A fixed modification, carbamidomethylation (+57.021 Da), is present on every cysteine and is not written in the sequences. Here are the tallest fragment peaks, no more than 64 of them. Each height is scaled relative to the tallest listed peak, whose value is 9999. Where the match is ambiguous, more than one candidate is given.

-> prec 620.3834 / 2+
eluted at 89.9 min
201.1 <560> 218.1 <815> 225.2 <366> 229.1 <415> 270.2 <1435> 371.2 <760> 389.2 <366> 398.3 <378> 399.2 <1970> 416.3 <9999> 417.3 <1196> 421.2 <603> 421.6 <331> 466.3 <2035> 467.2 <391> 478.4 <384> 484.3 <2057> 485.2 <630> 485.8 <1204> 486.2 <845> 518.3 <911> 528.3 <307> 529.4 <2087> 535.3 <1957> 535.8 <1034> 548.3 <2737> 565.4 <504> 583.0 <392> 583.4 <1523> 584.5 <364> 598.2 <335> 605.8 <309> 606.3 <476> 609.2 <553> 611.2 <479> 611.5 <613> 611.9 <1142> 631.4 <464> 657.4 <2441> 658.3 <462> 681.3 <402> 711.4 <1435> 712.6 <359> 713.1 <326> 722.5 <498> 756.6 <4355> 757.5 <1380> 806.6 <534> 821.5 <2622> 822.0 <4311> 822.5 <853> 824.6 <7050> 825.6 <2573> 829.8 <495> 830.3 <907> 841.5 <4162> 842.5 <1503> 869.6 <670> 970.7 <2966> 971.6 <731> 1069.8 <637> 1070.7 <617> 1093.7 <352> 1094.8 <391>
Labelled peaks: 218.1 y2 +AK; 416.3 y4 +PT; 529.4 y5 +L; 657.4 y6 +Q; 756.6 y7 +V; 869.6 y8 +L; 970.7 y9 +T; 485.8 y9^2; 1069.8 y10 +V; 535.3 y10^2; 270.2 b3 +GIV; 371.2 b4 +T; 484.3 b5 +L; 583.4 b6 +V; 711.4 b7 +Q; 824.6 b8 +L; 1093.7 b11 +PTA; 201.1 y2-NH3; 398.3 y4-H2O; 399.2 y4-NH3; 466.3 b5-H2O; 565.4 b6-H2O; 806.6 b8-H2O; 611.5 p-H2O^2; 417.3 y4 isotope; 467.2 b5-H2O isotope; 485.2 b5 isotope; 584.5 b6 isotope; 658.3 y6 isotope; 712.6 b7 isotope; 757.5 y7 isotope; 825.6 b8 isotope; 971.6 y9 isotope
Peptide: GIVTLVQLPTAK
Confidence: 99%
PTMs: none | Elemental formula: C57H102N14O16 | Theoretical neutral mass: 1238.7598 Da | Backbone bonds with an ion: 9 of 11 | Protein match: Ribosome maturation factor RimP N-terminal domain-containing protein (AB1Y20_002521, A0AB34J9A5) | Position in protein: 189-200 | Stretches of unproven order: G1-I2, P9-T10

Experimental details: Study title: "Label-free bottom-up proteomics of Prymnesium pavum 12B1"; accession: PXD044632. Sample origin: Prymnesium parvum. The sample: strain: 12B1; material: lyophilized cell pellet; extract: tryptic peptides (urea/SDS lysate). The peptides come from proteins digested with trypsin. Measured on Orbitrap Fusion (CID). Fragment masses are of low resolution, good to about 0.5 m/z.